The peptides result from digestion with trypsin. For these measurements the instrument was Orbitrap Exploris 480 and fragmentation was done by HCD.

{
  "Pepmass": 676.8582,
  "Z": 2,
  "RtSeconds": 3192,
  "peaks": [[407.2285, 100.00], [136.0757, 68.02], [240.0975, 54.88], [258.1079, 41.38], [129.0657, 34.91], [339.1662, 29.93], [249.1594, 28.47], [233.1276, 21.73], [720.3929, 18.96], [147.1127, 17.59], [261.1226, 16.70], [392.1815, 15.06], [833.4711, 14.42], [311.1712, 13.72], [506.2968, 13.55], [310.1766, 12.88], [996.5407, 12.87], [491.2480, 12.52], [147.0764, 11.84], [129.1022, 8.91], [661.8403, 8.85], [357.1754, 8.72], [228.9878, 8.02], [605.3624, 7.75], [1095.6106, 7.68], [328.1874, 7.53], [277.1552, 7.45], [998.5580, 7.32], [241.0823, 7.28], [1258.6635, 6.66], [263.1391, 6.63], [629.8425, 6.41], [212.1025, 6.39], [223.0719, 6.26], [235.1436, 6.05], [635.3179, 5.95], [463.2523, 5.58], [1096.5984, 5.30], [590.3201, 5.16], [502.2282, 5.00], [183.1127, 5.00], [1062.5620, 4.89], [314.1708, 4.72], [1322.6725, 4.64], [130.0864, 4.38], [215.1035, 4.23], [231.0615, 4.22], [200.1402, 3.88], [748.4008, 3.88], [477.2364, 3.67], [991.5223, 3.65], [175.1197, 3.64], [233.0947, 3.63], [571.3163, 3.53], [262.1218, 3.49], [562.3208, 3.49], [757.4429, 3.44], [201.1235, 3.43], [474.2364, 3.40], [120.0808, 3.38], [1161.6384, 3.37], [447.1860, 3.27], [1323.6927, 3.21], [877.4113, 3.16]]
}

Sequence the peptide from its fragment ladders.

In neutral form, the 2+ precursor at m/z 676.8582 has a mass of 1351.702 Da.

The y ions, taken from the C-terminus, build up from water plus a proton (19.018):
y1 147.1127: +128.0949 = K
y2 310.1766: +163.0639 = Y
y3 407.2285: +97.0519 = P
y4 506.2968: +99.0683 = V
y5 605.3624: +99.0656 = V
y6 720.3929: +115.0305 = D
y7 833.4711: +113.0782 = L/I
y8 996.5407: +163.0696 = Y
y9 1095.6106: +99.0699 = V
Intact peptide (MH+) less the final y ion: 257.10 = a gap that may be A + W, or C(+57.02) + P, or E + Q (this step gives no order)

b ladder, read from the N-terminal end, beginning with a proton (1.007):
b2 258.1079: +257.1006 = a gap that may be A + W, or C(+57.02) + P, or E + Q (this step gives no order)
b3 357.1754: +99.0675 = V

Together the steps give {257.1006}VYLDVVPYK, with each open stretch written as its mass. Read L as L or I.

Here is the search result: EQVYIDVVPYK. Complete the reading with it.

The gap of 257.1006 is EQ, calculated 257.101.
Calculated mass 1351.702 Da; observed 1351.702 Da.

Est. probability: 99%
What each peak is: 129.1022 y1-18 | 130.0864 y1-17 | 136.0757 imm. Y | 147.1127 y1 | 215.1035 internal-DV | 233.1276 internal-PY-28 | 235.1436 internal-VY-28 | 240.0975 b2-18 | 241.0823 b2-17 | 249.1594 internal-YI-28 | 258.1079 b2 | 261.1226 internal-PY | 263.1391 internal-VY | 277.1552 internal-YI | 310.1766 y2 | 314.1708 internal-DVV | 328.1874 internal-IDV | 339.1662 b3-18 | 357.1754 b3 | 392.1815 internal-YID | 407.2285 y3 | 491.2480 internal-VYID | 502.2282 b4-18 | 506.2968 y4 | 605.3624 y5 | 720.3929 y6 | 833.4711 y7 | 996.5407 y8 | 1095.6106 y9